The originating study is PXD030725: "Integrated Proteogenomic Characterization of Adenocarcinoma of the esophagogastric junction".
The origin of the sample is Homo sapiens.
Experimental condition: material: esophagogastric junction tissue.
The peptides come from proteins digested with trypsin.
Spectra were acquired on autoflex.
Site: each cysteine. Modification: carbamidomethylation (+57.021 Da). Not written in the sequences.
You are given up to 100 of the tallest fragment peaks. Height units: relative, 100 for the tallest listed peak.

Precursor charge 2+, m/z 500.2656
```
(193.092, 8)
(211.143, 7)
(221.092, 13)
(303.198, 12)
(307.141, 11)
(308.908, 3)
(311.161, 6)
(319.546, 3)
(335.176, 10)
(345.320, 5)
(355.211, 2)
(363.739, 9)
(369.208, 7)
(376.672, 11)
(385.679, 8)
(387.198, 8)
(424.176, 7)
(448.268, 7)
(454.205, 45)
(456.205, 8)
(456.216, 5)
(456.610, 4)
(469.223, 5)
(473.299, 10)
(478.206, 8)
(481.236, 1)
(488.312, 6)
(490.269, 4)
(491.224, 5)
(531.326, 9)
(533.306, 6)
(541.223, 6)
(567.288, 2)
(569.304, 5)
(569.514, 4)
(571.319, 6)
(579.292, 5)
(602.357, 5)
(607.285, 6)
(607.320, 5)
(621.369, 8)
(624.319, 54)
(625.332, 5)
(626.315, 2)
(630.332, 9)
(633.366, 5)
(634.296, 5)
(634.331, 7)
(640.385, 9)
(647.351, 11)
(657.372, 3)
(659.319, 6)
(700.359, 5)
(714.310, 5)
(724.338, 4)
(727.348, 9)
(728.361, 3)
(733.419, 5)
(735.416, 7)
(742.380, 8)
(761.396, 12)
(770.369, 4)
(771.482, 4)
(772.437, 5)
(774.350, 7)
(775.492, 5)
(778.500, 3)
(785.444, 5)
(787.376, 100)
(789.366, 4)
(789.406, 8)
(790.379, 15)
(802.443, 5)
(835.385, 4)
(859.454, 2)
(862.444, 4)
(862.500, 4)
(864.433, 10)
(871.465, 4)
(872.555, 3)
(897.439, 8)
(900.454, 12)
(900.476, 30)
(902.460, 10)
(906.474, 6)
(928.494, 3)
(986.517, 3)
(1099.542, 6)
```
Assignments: 307.141 y2, 454.205 y3, 567.288 y4, 624.319 y5, 787.376 y6, 900.454 y7, 607.285 y5-NH3, 385.679 y6-NH3^2+, 478.206 internal GLFC
Hits:
1. VLYGLFCK (very strong)
Molecular formula: C48H74N10O11S | Intensity explained: 33% | Bond coverage: 6 of 7 | Measured neutral mass: 998.517 Da